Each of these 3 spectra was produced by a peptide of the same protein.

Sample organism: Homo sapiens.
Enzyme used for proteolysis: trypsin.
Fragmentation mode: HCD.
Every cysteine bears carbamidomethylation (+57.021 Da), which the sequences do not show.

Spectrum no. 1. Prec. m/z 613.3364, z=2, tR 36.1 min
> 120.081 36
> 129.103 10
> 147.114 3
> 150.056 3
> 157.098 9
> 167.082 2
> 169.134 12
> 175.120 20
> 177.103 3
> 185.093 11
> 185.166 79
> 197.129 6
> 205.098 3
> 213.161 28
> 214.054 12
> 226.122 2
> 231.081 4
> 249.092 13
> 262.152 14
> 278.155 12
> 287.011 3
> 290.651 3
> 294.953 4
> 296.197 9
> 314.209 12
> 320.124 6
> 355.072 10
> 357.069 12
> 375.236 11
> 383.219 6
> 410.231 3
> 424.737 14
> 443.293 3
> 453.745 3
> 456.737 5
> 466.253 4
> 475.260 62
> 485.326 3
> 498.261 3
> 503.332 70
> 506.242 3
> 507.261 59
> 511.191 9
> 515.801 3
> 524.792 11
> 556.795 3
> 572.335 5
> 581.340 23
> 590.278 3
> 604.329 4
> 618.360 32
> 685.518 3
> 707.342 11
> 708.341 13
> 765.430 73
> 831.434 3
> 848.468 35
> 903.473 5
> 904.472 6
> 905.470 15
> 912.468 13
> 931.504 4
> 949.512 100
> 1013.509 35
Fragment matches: y1 +R 175.120 | y2 +S 262.152 | y3 +L 375.236 | y4 +K 503.332 | y5 +D 618.360 | y6 +F 765.430 | y6²⁺ 383.219 | y7 +M(+15.99) 912.468 | y7²⁺ 456.737 | y8 +T 1013.509 | y8²⁺ 507.261 | y9²⁺ +V 556.795 | b2 +LV 213.161 | b3 +T 314.209 | y4-H2O 485.326 | y7-CH4SO 848.468 | y7-CH4SO²⁺ 424.737 | y8-CH4SO 949.512 | y8-CH4SO²⁺ 475.260 | y9-CH4SO²⁺ 524.792 | b3-H2O 296.197 | a2 185.166 | p-CH4SO²⁺ 581.340 | p-H2O²⁺ 604.329 | int TM(+15.99)-H2O 231.081 | int TM(+15.99) 249.092 | int TM(+15.99)FD 511.191 | Imm-F 120.081
What it could be:
1) LVTM(+15.99)FDKLSR (confident, 99%)

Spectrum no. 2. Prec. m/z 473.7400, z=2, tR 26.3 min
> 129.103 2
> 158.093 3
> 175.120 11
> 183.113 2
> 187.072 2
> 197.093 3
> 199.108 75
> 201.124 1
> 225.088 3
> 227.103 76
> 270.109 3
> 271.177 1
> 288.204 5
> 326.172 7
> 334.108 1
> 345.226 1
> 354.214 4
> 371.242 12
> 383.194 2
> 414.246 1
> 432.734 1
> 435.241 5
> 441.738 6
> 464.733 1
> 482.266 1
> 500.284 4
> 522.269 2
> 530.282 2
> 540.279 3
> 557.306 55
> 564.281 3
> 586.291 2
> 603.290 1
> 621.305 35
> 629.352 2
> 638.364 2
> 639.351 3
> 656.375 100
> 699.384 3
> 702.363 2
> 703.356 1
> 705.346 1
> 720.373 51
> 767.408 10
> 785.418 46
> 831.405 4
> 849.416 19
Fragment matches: y1 +R 175.120 | y2 +L 288.204 | y3 +M(+15.99) 435.241 | y4 +E 564.281 | y5 +G 621.305 | y6 +V 720.373 | y7 +E 849.416 | b2 +PE 227.103 | b3 +V 326.172 | b4 +G 383.194 | y1-NH3 158.093 | y2-NH3 271.177 | y3-CH4SO 371.242 | y4-CH4SO 500.284 | y5-CH4SO 557.306 | y5-H2O 603.290 | y6-CH4SO 656.375 | y6-H2O 702.363 | y7-CH4SO 785.418 | y7-H2O 831.405 | a2 199.108 | p-CH4SO²⁺ 441.738 | p-H2O²⁺ 464.733 | int GE 187.072 | int GEM(+15.99) 334.108
What it could be:
1) PEVGEM(+15.99)LR (confident, 99%)

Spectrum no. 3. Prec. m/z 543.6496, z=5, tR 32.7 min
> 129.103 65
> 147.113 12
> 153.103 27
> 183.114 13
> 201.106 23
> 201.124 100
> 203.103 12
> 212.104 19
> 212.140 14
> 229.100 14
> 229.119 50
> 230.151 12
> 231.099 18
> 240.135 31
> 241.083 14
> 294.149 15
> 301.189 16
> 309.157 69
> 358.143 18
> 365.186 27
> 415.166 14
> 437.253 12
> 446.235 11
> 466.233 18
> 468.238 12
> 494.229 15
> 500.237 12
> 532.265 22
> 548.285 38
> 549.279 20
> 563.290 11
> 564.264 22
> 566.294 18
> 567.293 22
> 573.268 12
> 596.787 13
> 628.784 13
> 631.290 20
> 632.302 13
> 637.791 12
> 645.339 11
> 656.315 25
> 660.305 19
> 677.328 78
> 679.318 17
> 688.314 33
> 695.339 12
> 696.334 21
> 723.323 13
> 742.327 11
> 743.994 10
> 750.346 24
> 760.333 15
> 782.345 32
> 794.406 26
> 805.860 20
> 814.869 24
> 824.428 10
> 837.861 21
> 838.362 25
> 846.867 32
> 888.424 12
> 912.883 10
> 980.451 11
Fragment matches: y1 +K 147.113 | y2 +M(+15.99) 294.149 | y3 +A 365.186 | y4 +E 494.229 | y5 +H 631.290 | y6 +E 760.333 | y7 +K 888.424 | y9²⁺ +EQ 573.268 | y10²⁺ +E 637.791 | y11²⁺ +T 688.314 | y13²⁺ +GM 782.345 | y14²⁺ +E 846.867 | b2 +VE 229.119 | b7 794.406 | b8²⁺ +P 446.235 | y1-H2O 129.103 | y2-CH4SO 230.151 | y3-CH4SO 301.189 | y5-CH4SO 567.293 | y6-CH4SO 696.334 | y6-H2O 742.327 | y7-CH4SO 824.428 | y8-NH3²⁺ 500.237 | y9-H2O²⁺ 564.264 | y10-H2O²⁺ 628.784 | y11-CH4SO²⁺ 656.315 | y13-CH4SO²⁺ 750.346 | y14-CH4SO²⁺ 814.869 | y14-H2O²⁺ 837.861 | a2 201.124 | int PPN 309.157 | int PME 358.143 | int PMEG 415.166 | int KPPN 437.253 | y14-H2O²⁺+i 838.362
What it could be:
1) VEEKPPNPMEGMTEEQKEHEAM(+15.99)K (confident, 99%)

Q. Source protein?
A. Chaperone Ric-8A (RIC8A, Q9NPQ8).

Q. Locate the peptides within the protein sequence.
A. PEVGEMLR (367-374), VEEKPPNPMEGMTEEQKEHEAMK (460-482), LVTMFDKLSR (483-492).

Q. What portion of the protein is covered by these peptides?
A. The protein has 531 residues and they cover 41 of them (8%).